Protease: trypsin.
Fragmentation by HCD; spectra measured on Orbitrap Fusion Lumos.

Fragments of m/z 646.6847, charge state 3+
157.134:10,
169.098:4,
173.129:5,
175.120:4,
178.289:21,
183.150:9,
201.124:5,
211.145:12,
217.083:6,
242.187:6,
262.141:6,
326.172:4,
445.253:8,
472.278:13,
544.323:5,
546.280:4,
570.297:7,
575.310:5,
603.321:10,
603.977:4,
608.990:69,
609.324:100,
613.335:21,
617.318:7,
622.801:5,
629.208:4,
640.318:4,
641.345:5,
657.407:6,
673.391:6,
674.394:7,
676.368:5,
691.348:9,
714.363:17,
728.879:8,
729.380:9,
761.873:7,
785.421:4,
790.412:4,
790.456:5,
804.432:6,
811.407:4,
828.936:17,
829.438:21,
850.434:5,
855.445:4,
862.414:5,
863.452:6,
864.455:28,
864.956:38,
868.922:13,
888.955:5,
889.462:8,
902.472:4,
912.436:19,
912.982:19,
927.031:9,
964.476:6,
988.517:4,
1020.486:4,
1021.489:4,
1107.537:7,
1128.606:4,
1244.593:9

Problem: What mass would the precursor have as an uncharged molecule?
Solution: 1937.032 Da, obtained as 3 × (m/z − 1.00728).

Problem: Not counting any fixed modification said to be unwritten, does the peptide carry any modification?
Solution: Yes. Modification list: methylation on E9.

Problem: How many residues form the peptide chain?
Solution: 17 residues long.

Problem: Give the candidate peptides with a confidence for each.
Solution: LPASILVHE(me)NSYQPLDK (0.90)

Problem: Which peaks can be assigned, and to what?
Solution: 183.150 -> a2, 211.145 -> b2, 262.141 -> y2, 326.172 -> internal PLD, 472.278 -> y4, 608.990 -> y16+++, 609.324 -> y16+++ isotope, 622.801 -> y10++, 728.879 -> y12++, 729.380 -> y12++ isotope, 785.421 -> y13++, 828.936 -> y14++, 829.438 -> y14++ isotope, 850.434 -> y7, 855.445 -> y15-H2O++, 864.455 -> y15++, 864.956 -> y15++ isotope, 912.982 -> y16++, 964.476 -> y8, 1107.537 -> y9, 1244.593 -> y10